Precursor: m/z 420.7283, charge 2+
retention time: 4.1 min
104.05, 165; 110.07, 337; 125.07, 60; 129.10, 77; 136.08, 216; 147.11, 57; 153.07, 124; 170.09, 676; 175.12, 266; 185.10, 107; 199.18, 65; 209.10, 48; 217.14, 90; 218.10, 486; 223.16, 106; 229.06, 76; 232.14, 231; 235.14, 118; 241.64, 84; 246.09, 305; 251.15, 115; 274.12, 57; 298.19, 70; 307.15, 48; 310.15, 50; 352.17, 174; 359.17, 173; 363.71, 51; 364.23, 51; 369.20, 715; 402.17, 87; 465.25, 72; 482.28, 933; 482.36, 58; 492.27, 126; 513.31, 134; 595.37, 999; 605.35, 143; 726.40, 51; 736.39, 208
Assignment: NMLIHGR
P(correct): 99%
Modifications: none
Formula: C35H61N13O9S
Calculated mass: 839.4436 Da
Bond coverage: 6 of 6
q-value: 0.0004
Precursor neutral mass: 839.442 Da
Order not shown by the fragments: none
Assignments:
* 104.05 = Imm-M
* 110.07 = Imm-H
* 175.12 = y(1)
* 218.10 = a(2)
* 223.16 = internal IH-CO
* 229.06 = b(2)-NH3
* 232.14 = y(2)
* 241.64 = y(4)++
* 246.09 = b(2)
* 251.15 = internal IH
* 298.19 = y(5)++
* 352.17 = y(3)-NH3
* 359.17 = b(3)
* 363.71 = y(6)++
* 364.23 = internal LIH
* 369.20 = y(3)
* 465.25 = y(4)-NH3
* 482.28 = y(4)
* 595.37 = y(5)
* 726.40 = y(6)

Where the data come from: The digest was prepared with trypsin. The peptides were measured on Orbitrap Fusion Lumos.